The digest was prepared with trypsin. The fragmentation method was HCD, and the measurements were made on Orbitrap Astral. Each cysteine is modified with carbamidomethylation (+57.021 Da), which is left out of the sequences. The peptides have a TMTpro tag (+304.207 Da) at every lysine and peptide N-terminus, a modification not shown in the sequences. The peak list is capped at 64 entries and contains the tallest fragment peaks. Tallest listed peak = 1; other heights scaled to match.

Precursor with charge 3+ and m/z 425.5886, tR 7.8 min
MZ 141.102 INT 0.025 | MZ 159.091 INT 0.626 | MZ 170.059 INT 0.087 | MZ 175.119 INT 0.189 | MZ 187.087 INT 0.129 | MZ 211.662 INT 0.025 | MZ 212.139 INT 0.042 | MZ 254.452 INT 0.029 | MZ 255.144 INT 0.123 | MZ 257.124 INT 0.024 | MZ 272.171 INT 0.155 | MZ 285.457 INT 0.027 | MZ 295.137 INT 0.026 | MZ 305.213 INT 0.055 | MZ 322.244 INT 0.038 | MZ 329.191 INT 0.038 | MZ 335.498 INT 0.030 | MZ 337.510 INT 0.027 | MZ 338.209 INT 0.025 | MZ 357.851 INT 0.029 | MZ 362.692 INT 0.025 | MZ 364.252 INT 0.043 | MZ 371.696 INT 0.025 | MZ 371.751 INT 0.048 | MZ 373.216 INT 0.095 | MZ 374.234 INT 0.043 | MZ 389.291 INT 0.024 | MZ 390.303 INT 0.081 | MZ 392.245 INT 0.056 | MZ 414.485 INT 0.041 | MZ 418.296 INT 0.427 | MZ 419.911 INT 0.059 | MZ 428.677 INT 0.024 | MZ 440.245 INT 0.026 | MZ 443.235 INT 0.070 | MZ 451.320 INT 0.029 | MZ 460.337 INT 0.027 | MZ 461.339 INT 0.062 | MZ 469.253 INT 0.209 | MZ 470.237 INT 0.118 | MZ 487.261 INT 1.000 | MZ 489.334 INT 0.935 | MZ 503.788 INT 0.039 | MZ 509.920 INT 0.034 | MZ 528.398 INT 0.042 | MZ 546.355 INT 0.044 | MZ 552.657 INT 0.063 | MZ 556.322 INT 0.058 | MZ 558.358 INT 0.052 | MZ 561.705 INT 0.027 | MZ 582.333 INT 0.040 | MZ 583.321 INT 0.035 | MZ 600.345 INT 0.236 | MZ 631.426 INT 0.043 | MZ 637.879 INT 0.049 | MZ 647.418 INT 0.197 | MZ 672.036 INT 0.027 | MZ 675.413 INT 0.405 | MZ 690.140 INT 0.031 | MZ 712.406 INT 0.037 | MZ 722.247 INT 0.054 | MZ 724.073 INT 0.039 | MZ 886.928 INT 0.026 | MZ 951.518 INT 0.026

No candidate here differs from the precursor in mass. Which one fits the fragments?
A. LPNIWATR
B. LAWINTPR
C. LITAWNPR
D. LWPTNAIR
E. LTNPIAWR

Pick B, LAWINTPR. b and y ions with a match: 2 for A, 8 for B, 3 for C, 2 for D and 2 for E.

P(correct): 0.99
Fragment assignments:
159.091	imm. W
175.119	y1
255.144	y2-NH3
272.171	y2
305.213	intact tag
373.216	y3
390.303	a1
418.296	b1
419.911	p-NH3³⁺
461.339	a2
469.253	y4-H2O
470.237	y4-NH3
487.261	y4
489.334	b2
582.333	y5-H2O
583.321	y5-NH3
600.345	y5
637.879	p²⁺
647.418	a3
675.413	b3